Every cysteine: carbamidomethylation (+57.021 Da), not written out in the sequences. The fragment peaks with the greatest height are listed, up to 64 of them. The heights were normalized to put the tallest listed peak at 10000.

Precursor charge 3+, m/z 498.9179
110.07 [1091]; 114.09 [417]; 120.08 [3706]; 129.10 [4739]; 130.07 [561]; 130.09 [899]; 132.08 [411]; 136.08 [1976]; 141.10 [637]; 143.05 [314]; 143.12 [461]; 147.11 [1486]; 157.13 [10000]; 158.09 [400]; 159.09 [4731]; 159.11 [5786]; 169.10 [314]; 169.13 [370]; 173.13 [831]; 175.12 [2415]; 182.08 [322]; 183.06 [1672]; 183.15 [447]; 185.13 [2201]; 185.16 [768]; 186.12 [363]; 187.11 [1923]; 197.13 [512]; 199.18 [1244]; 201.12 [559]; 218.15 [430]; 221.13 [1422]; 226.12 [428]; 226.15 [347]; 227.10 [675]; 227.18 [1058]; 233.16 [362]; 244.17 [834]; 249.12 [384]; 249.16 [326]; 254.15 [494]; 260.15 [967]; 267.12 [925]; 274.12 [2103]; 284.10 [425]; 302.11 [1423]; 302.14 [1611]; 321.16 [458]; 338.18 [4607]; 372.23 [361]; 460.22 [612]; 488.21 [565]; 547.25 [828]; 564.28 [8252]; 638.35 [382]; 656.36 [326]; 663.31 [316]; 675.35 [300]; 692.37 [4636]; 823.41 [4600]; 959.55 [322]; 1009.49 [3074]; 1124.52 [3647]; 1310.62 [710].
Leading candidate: ALSVDWMKPEYR
Confidence: 99%
Monoisotopic mass: 1493.7337 Da | Precursor mass error: -1.2 ppm | Matched intensity: 70% | Source protein: SUMO-activating enzyme subunit 1 (LOC118265833, A0A2H1WYD2) | Residues: 213-224 | Organism: Spodoptera frugiperda | Observed mass: 1493.732 Da | Specificity: one end was not made by the enzyme | Order not shown by the fragments: A1-L2, S3-V4, P9-E10
Fragment annotation:
175.12	y1
338.18	y2
564.28	y4
692.37	y5
823.41	y6
1009.49	y7
1124.52	y8
1310.62	y10
185.13	b2
158.09	y1-17
321.16	y2-17
547.25	y4-17
675.35	y5-17
254.15	b3-18
157.13	a2
244.17	a3
159.11	int SV-28
169.10	int SV-18
173.13	int LS-28
187.11	int SV
201.12	int LS
226.15	int KP
227.10	int PE
274.12	int DW-28
302.11	int DW
302.14	int SVD
488.21	int SVDW
136.08	immonium Y
159.09	immonium W

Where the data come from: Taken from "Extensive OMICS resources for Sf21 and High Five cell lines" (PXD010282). Species listed for the study: Spodoptera frugiperda and Trichoplusia ni. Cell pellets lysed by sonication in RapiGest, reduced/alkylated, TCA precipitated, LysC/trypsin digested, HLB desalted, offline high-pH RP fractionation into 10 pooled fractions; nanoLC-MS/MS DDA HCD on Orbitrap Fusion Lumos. The sample: strain: Sf21; material: cells; extract: tryptic peptides, high pH reversed-phase prefractionated; method: MaxQuant Andromeda peak list, HCD FTMS. The peptides result from digestion with trypsin. Fragment m/z values are singly charged equivalents where a charge could be assigned, and as recorded otherwise.